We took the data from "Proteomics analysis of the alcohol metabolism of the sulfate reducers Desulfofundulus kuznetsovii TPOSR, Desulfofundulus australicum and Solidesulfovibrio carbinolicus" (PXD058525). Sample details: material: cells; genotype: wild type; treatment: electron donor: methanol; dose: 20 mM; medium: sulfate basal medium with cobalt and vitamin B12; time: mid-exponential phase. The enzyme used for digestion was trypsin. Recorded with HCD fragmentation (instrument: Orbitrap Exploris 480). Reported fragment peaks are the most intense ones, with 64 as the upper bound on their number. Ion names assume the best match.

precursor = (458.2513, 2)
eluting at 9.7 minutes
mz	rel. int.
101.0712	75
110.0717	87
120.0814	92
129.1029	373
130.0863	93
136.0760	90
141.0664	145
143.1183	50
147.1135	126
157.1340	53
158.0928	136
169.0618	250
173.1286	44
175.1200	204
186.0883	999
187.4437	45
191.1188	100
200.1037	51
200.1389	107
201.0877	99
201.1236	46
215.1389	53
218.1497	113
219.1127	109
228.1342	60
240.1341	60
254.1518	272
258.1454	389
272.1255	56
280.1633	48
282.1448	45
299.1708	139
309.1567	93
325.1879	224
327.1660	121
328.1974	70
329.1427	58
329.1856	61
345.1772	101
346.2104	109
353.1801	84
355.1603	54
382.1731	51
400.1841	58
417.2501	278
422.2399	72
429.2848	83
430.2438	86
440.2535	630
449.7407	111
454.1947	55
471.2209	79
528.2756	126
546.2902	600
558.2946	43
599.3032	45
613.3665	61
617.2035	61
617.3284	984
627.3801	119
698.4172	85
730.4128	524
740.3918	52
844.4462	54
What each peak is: 186.0883 -> b2; 617.3284 -> y6; 546.2902 -> y5; 730.4128 -> y7; 129.1029 -> y1-H2O; 417.2501 -> y4; 169.0618 -> b2-NH3; 299.1708 -> b3; 158.0928 -> a2; 528.2756 -> y5-H2O; 147.1135 -> y1; 218.1497 -> y2; 449.7407 -> p-NH3 2+; 346.2104 -> y3; 200.1389 -> y2-H2O; 201.0877 -> internal AE; 130.0863 -> y1-NH3; 353.1801 -> b4-NH3; 101.0712 -> Q immonium; 328.1974 -> y3-H2O; 329.1856 -> y3-NH3; 228.1342 -> internal NL; 400.1841 -> internal AEAQ; 272.1255 -> internal AEA; 200.1037 -> internal AQ; 201.1236 -> y2-NH3; 282.1448 -> b3-NH3
Putative peptide: ANLAEAQAK
Confidence in the match: very strong
Monoisotopic mass: 914.4821 Da; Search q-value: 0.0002; Protein: Methyl-accepting chemotaxis protein (C3Y92_00515, A0A4P6HF73); Protein positions: 354-362; Neutral mass: 914.488 Da; Residues whose order the peaks leave open: A1-N2